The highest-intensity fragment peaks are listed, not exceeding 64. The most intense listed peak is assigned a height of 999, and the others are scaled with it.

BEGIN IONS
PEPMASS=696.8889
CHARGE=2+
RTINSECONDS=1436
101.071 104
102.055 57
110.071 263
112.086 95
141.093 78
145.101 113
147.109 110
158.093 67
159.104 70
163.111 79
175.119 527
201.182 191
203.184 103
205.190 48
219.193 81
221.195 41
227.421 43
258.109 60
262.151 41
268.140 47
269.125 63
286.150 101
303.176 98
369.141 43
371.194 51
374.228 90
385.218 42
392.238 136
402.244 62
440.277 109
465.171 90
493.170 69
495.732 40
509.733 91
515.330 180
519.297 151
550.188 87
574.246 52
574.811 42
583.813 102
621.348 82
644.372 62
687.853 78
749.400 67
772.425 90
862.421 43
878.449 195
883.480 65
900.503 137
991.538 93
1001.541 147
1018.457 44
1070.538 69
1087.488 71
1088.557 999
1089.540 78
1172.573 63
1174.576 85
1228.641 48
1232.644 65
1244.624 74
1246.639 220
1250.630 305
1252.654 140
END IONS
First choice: [iTRAQ8plex]-STQQELVQR (confident, 99%)
Modifications: an iTRAQ 8-plex tag on the N-terminus | Calculated mass: 1391.7675 Da | Precursor error: -3.1 ppm | Intensity explained: 33% | Protein: SET binding factor 2 (SBF2, A0A452FAF6) | Position in protein: 730-738 | Order not shown by the fragments: none
Annotated peaks: 101.071 = imm(Q); 102.055 = imm(E); 112.086 = imm(R-NH3); 158.093 = y1-NH3+; 175.119 = y1+; 286.150 = y2-NH3+; 303.176 = y2+; 385.218 = y3-NH3+; 392.238 = b1+; 402.244 = y3+; 515.330 = y4+; 621.348 = b3+; 644.372 = y5+; 749.400 = b4+; 772.425 = y6+; 878.449 = b5+; 883.480 = y7-NH3+; 900.503 = y7+; 991.538 = b6+; 1001.541 = y8+

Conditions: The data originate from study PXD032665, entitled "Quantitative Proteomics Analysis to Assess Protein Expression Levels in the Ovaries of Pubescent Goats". Sample organism: Capra hircus. Sample conditions: strain: Anhui white goat; material: ovary; itraq mix: prepubertal and pubertal ovaries. The protease here was trypsin. Note that the instrument was Q Exactive HF.